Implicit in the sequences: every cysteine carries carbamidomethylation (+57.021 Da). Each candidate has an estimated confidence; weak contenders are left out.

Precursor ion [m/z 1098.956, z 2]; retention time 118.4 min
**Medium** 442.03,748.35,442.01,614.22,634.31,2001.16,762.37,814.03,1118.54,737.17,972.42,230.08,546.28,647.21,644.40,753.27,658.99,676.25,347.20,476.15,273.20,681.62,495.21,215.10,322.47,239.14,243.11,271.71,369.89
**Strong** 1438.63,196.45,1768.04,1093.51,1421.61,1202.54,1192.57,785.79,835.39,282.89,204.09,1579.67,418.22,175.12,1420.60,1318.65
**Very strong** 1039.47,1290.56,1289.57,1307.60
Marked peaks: 175.12 (y1) | 230.08 (internal-DGG) | 418.22 (y3) | 546.28 (y4) | 676.25 (b8) | 748.35 (y6) | 835.39 (y7) | 1039.47 (y9) | 1202.54 (y10) | 1289.57 (y11) | 1290.56 (y11+i) | 1420.60 (y12) | 1421.61 (y12+i)
Best match: TSSDGGNGTMSYGFSAMQGWR (0.99)
Modifications: none | Formula: C91H133N27O33S2 | Monoisotopic mass: 2195.9001 Da | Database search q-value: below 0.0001 | Organism: Sparus aurata | Order not fixed by the main ion series: T1-G8, G13-F14, A16-M17, G19-W20

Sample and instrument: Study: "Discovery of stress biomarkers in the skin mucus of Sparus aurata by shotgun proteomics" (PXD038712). Source species: Sparus aurata. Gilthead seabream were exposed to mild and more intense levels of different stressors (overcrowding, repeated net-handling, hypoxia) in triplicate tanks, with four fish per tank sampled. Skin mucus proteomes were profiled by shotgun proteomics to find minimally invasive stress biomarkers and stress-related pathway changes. Recorded for this sample: material: skin mucus; treatment: hypoxia. Enzyme used for proteolysis: trypsin. Analysis was carried out on Q Exactive.